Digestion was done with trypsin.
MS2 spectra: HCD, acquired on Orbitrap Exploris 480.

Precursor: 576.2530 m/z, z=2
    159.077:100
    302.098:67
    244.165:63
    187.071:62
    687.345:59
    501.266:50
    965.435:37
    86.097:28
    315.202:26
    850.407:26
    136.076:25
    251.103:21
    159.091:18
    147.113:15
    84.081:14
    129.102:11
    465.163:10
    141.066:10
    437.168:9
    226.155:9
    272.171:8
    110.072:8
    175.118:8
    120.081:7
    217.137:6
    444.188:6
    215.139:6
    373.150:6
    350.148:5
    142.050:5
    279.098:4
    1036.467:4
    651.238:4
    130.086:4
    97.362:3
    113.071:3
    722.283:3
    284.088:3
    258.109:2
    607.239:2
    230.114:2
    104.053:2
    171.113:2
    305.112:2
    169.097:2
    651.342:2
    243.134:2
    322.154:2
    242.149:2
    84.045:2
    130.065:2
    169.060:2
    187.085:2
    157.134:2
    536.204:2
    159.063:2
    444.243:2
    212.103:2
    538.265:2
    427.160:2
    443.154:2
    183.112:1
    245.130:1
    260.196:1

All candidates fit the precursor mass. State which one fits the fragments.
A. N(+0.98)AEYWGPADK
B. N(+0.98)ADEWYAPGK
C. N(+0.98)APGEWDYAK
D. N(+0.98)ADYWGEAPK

It is D, N(+0.98)ADYWGEAPK. b and y ions matched: 5 for A, 6 for B, 4 for C and 13 for D.

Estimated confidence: almost certain, 99%
Marked peaks: 159.077 a2 | 302.098 b3 | 244.165 y2 | 187.071 b2 | 687.345 y6 | 501.266 y5 | 965.435 y8 | 315.202 y3 | 850.407 y7 | 136.076 immonium Y | 251.103 internal-DY-CO | 159.091 immonium W | 147.113 y1 | 84.081 immonium K-NH3 | 129.102 y1-H2O | 465.163 b4 | 437.168 a4 | 226.155 y2-H2O | 444.188 internal-WGEA | 373.150 internal-WGE | 350.148 internal-YW | 279.098 internal-DY | 1036.467 y9 | 651.238 b5 | 130.086 y1-NH3 | 284.088 b3-H2O | 258.109 internal-GEA | 169.097 internal-AP | 322.154 internal-YW-CO | 84.045 immonium E-H2O | 169.060 b2-H2O | 444.243 y4